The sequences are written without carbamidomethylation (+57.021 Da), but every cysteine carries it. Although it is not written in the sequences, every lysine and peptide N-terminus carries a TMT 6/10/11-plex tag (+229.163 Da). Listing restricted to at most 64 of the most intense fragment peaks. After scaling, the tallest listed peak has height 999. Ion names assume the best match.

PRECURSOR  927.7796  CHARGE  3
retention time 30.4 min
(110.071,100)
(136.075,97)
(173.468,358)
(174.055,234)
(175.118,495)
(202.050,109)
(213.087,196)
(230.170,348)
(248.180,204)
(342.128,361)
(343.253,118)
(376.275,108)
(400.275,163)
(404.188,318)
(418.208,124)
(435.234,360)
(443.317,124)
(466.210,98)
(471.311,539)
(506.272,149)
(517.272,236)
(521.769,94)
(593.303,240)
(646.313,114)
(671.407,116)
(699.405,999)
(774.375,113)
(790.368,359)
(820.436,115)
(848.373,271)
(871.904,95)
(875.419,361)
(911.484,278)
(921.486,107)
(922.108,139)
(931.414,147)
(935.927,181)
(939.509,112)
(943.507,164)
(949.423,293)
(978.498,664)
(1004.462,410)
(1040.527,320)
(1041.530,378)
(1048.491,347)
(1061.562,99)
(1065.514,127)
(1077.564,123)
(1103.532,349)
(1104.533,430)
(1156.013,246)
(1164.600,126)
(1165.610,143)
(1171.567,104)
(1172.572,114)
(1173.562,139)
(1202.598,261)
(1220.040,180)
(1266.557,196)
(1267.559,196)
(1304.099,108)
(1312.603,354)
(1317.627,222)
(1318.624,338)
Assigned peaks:
* 175.12 = y1
* 213.09 = int PD
* 230.17 = tag ion
* 342.13 = int PDE
* 343.25 = b1
* 400.28 = b2
* 404.19 = y4
* 443.32 = a3
* 471.31 = b3
* 517.27 = y5
* 646.31 = y6
* 671.41 = a5
* 699.41 = b5
* 774.38 = y7
* 875.42 = y8
* 911.48 = b7
* 922.11 = parent-NH3^3
* 935.93 = y17^2
* 1004.46 = y9
* 1040.53 = b8
* 1041.53 = b8 isotope
* 1103.53 = y10
* 1104.53 = y10 isotope
* 1156.01 = y21^2
* 1171.57 = b9
* 1172.57 = b9 isotope
* 1202.60 = y11
* 1220.04 = y23^2
Ranked matches: {"LGAPMPDEMGTIDVVETQEIGGDR and a sodium ion in place of a proton (+21.982 Da), position not fixed by the fragments": "90%"}
From protein: T-complex protein 1 subunit theta-like protein (CTHT_0026160, G0S6B5); Location: 336-359; Protein's organism: Chaetomium thermophilum; Observed mass: 2780.317 Da

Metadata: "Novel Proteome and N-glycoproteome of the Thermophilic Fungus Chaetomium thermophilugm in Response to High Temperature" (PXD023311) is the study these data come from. Organism(s): Thermochaetoides thermophila. Recorded for this sample: strain: CGMCC 3.17990; material: mycelium; medium: CCM medium; time: 3 days growth; temperature: 30, 50 and 55 °C mixed in one TMT set; fraction: 4. The peptides result from digestion with trypsin. The fragmentation method was HCD, and the measurements were made on Q Exactive Plus.